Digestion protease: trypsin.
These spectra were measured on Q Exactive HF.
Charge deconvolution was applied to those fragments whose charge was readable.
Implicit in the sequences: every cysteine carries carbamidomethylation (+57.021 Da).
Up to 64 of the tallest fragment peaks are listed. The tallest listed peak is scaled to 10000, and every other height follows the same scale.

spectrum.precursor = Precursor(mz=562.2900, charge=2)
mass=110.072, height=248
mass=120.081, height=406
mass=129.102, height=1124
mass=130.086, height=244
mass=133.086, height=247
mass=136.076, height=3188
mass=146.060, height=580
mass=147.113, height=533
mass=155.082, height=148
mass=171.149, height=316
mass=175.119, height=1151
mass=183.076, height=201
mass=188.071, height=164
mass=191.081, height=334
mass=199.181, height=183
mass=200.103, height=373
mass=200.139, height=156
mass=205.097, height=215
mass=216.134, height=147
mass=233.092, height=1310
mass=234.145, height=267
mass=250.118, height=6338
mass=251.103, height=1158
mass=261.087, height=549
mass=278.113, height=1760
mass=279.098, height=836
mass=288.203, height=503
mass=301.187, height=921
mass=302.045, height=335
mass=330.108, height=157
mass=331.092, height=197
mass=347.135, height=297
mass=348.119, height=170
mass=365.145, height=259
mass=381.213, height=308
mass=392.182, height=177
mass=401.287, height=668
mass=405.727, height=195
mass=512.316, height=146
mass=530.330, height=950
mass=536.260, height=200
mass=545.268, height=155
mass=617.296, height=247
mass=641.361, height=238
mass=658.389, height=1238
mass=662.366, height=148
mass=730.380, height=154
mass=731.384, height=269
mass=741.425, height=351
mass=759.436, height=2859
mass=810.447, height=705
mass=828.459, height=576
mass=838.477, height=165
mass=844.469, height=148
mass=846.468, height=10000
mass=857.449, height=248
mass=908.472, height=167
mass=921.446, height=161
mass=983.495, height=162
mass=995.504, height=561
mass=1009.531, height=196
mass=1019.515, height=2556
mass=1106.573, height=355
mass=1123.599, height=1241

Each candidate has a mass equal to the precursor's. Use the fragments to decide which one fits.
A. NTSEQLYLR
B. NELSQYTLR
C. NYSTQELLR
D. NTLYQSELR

C, i.e. NYSTQELLR.

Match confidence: 99%
Ions assigned: 136.08 (immonium Y), 175.12 (y1), 233.09 (YS-H2O internal), 250.12 (a2), 251.10 (YS internal), 261.09 (b2-NH3), 278.11 (b2), 288.20 (y2), 347.14 (b3-H2O), 348.12 (b3-NH3), 365.15 (b3), 401.29 (y3), 512.32 (y4-H2O), 530.33 (y4), 641.36 (y5-NH3), 658.39 (y5), 741.43 (y6-H2O), 759.44 (y6), 828.46 (y7-H2O), 846.47 (y7), 1009.53 (y8)